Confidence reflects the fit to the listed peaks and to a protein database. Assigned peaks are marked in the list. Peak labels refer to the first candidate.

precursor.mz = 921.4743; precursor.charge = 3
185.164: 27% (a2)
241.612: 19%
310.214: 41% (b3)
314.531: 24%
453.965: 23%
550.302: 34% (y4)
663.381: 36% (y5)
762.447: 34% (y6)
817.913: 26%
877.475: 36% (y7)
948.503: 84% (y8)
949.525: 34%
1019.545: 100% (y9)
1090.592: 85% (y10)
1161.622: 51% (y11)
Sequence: VIPVLMEFLSDNNEAAAADVLEFVR (0.90)
Elemental formula: C124H196N30O39S
Intensity explained: 81%
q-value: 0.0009
Source protein: Coatomer subunit beta (COPB1, P53618)
Residues: 401-425
Protein's organism: Homo sapiens
Specificity: one end was not made by the enzyme

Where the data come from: The sample derives from Homo sapiens. Sample conditions: strain: HCT116; material: cells; treatment: doxorubicin and biotin; dose: doxorubicin 1 µM; biotin 50 µM; time: 24 h; medium: McCoy's 5A with dialyzed FBS; extract: streptavidin enrichment of biotinylated proteins. Proteolysis was carried out with trypsin. Analysis was carried out on Q Exactive. Peaks come from MaxQuant's processed lists, in which most multiply charged fragments are given as 1+.